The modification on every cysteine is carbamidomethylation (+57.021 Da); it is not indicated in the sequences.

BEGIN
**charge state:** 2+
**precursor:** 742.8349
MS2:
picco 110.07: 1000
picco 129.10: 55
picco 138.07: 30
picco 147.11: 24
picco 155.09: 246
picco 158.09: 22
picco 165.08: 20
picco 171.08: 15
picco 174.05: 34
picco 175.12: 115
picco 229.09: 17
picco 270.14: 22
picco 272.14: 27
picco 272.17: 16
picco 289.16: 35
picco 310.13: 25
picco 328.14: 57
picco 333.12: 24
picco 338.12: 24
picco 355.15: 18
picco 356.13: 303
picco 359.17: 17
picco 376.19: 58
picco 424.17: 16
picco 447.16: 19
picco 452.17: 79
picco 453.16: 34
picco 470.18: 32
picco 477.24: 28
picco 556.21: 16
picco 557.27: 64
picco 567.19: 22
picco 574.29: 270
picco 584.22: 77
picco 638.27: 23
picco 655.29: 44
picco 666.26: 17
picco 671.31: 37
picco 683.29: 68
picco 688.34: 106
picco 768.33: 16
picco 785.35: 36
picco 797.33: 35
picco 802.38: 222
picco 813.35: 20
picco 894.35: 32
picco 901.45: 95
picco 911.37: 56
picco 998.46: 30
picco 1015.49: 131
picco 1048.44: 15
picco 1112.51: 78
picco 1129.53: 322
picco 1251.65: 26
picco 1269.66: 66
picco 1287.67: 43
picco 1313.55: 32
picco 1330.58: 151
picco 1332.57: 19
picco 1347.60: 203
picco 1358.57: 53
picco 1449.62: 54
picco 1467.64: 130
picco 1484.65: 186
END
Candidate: HW[Dioxidation]NNVNNPTSNR, probability 0.90
Modifications: dioxidation on W2
Residues whose order the peaks leave open: none
Annotation: H immonium (110.07), y1-NH3 (158.09), y1 (175.12), int NN (229.09), y2-NH3 (272.14), y2 (289.16), a2 (328.14), int W[Dioxidation]N (333.12), b2-H2O (338.12), b2 (356.13), y3-NH3 (359.17), y3 (376.19), int W[Dioxidation]NN (447.16), b3-H2O (452.17), b3 (470.18), y4 (477.24), y5-NH3 (557.27), b4-NH3 (567.19), y5 (574.29), b4 (584.22), a5 (655.29), b5-NH3 (666.26), y6-NH3 (671.31), b5 (683.29), y6 (688.34), y7-NH3 (785.35), b6 (797.33), y7 (802.38), b7-NH3 (894.35), y8 (901.45), b7 (911.37), y9-NH3 (998.46), y9 (1015.49), y10-NH3 (1112.51), y10 (1129.53), y11-NH3 (1330.58), y11 (1347.60), p (1484.65)

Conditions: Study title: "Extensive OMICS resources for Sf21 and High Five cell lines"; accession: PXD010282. Organisms in this study: Spodoptera frugiperda and Trichoplusia ni. Digestion: trypsin. Multiply charged fragments may be listed at their singly charged m/z, since the data were charge-deconvoluted.